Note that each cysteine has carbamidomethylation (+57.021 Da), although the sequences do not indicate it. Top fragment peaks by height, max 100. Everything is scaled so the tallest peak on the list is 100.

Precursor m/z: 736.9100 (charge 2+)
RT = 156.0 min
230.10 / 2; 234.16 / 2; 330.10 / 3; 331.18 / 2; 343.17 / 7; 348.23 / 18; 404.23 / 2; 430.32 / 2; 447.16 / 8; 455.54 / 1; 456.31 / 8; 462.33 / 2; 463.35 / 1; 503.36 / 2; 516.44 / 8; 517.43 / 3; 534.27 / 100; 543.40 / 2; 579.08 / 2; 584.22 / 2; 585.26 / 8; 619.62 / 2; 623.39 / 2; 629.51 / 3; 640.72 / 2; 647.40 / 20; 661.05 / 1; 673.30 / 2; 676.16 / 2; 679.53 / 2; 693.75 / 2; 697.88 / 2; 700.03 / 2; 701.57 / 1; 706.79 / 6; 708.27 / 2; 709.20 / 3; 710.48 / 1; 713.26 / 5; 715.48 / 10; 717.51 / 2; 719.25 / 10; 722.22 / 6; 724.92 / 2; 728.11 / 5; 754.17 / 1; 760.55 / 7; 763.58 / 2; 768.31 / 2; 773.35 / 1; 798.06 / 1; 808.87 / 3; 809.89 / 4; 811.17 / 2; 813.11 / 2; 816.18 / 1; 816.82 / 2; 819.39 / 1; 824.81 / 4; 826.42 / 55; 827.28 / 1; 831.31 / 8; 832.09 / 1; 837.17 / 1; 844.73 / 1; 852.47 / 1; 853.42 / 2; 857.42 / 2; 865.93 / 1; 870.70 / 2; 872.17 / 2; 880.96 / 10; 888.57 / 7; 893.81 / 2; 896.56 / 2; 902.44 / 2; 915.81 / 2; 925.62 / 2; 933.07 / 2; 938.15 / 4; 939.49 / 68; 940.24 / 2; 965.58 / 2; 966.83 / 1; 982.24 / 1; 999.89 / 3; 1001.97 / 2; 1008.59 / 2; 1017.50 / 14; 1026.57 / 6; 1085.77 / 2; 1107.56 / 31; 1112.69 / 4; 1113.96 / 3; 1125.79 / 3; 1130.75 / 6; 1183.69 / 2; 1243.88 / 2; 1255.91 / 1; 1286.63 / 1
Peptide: (carb)-WLIEQILSVNSK - 90%
Modified residues: carbamylation on the N-terminus
Elemental formula: C67H109N17O20
Mass error: +1.3 ppm
Backbone bonds with an ion: 9 of 11
From protein: Protein phosphatase PrpC (prpC, O34779)
Protein positions: 75-86
Order not fixed by the main ion series: W1-L2, S11-K12
Matched peaks:
m/z 234.16: y2
m/z 330.10: y3-H2O
m/z 343.17: b2
m/z 348.23: y3
m/z 447.16: y4
m/z 456.31: b3
m/z 534.27: y5
m/z 585.26: b4
m/z 647.40: y6
m/z 713.26: b5
m/z 728.11: precursor-H2O^2
m/z 760.55: y7
m/z 826.42: b6
m/z 827.28: b6 M+1
m/z 888.57: y8
m/z 939.49: b7
m/z 1008.59: b8-H2O
m/z 1017.50: y9
m/z 1026.57: b8
m/z 1107.56: b9-H2O
m/z 1112.69: y10-H2O
m/z 1125.79: b9
m/z 1130.75: y10

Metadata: The biological material was derived from Bacillus subtilis subsp. subtilis str. 168. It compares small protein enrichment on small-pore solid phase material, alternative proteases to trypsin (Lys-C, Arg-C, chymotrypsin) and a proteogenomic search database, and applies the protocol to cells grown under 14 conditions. Sample details: strain: 168 trp+; material: cells; extract: Lys-C digest; method: LTQ Orbitrap Elite, CID. The proteins were cleaved with trypsin. Fragmentation mode: CID. Low-resolution MS/MS; allow 0.5 m/z on fragment masses.